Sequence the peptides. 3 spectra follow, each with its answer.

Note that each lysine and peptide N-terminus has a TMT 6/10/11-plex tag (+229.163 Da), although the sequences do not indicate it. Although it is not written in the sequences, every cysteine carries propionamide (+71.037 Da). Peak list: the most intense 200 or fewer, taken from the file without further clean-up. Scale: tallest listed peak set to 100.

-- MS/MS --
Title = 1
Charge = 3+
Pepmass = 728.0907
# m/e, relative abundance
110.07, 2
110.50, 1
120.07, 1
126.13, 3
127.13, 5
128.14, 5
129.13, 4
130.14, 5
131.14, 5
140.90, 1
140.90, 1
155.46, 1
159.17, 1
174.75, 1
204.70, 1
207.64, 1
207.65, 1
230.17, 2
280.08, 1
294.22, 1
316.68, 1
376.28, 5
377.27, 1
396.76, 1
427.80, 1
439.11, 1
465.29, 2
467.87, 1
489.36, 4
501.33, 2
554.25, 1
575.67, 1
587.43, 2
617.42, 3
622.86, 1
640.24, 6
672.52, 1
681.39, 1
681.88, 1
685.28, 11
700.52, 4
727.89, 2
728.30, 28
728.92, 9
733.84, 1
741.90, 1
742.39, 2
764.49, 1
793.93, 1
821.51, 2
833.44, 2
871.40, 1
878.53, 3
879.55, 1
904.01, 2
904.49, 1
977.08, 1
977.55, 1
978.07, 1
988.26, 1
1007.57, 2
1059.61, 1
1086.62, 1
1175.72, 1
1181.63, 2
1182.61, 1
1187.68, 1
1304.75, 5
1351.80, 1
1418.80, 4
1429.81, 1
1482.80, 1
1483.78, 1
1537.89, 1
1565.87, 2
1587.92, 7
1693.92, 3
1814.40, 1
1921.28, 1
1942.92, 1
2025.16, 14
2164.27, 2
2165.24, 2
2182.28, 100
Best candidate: KIPGFCEGGFQIK (confidence 99%)
Identified fragments:
  126.13 reporter ion
  127.13 reporter ion
  128.14 reporter ion
  129.13 reporter ion
  130.14 reporter ion
  131.14 reporter ion
  230.17 cleaved tag
  294.22 b1^2
  376.28 y1
  427.80 b4^2
  489.36 y2
  501.33 b5^2
  587.43 b1
  617.42 y3
  672.52 a2
  681.39 b8^2
  700.52 b2
  741.90 y11^2
  764.49 y4
  821.51 y5
  878.53 y6
  904.01 b12^2
  1007.57 y7
  1175.72 b6
  1181.63 y8
  1304.75 b7
  1418.80 b9
  1565.87 b10
  1693.92 b11
  2182.28 precursor

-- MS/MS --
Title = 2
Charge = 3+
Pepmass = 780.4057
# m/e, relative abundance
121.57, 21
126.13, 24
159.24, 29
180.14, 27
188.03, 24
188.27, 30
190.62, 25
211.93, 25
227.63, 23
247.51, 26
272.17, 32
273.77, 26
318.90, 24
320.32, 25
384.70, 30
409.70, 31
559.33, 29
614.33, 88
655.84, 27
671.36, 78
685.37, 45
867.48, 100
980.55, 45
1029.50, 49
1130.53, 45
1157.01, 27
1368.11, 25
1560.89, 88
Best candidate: GPASEPVLTQTSEQAPSSAPR (confidence 90%)
Identified fragments:
  126.13 reporter ion
  272.17 y2
  614.33 y6
  671.36 b5
  685.37 y7
  867.48 b7
  980.55 b8
  1029.50 y10

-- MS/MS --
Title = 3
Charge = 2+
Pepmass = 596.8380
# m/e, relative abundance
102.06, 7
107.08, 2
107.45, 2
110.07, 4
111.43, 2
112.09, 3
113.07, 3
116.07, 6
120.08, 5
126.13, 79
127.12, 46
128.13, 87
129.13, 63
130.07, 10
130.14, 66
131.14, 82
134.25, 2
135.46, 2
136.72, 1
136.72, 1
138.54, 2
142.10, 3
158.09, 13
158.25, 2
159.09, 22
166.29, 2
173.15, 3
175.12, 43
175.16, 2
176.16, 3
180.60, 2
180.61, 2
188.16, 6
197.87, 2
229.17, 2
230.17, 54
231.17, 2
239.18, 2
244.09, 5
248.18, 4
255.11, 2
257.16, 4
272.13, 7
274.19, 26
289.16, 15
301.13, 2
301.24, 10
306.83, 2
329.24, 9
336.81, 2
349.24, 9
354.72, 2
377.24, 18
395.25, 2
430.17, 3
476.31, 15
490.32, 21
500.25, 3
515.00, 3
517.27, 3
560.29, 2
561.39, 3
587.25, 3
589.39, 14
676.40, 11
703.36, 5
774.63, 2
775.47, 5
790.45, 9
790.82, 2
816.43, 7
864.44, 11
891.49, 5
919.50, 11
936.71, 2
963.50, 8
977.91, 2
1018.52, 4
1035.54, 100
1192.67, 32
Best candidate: FLWNEVR (confidence 98%)
Identified fragments:
  102.06 imm E
  112.09 imm R-NH3
  120.08 imm F
  126.13 reporter ion
  127.12 reporter ion
  128.13 reporter ion
  129.13 reporter ion
  130.14 reporter ion
  131.14 reporter ion
  158.09 y1-NH3
  159.09 imm W
  175.12 y1
  230.17 cleaved tag
  257.16 y2-NH3
  274.19 y2
  349.24 a1
  377.24 b1
  430.17 WNE internal
  490.32 b2
  500.25 y4-NH3
  517.27 y4
  676.40 b3
  703.36 y5
  790.45 b4
  816.43 y6
  891.49 a5
  919.50 b5
  1192.67 precursor

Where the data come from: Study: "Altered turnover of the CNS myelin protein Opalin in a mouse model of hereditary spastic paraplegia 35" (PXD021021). Organism: Mus musculus. Proteolytic enzyme: trypsin. The measurements were made on LTQ Orbitrap Velos. Processing: isotope clusters collapsed and converted to charge 1; other peaks left as measured.